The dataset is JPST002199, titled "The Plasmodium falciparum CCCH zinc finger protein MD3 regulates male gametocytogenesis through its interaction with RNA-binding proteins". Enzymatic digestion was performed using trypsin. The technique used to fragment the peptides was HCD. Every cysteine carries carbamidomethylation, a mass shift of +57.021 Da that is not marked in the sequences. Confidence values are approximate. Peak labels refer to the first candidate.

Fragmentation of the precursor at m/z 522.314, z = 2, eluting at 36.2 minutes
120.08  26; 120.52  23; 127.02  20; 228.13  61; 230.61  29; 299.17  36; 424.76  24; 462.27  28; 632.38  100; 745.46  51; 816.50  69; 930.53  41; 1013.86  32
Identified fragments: y4 (462.27) | y6 (632.38) | y7 (745.46) | y8 (816.50) | y9 (930.53) | b2 (228.13) | b3 (299.17)
Proposed peptide: INALGLLSSR
Posterior probability: 0.99
Modifications: none; Theoretical neutral mass: 1042.6135 Da; Intensity explained: 71%; Cleavages seen: 5 of 9; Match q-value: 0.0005; Observed mass: 1042.613 Da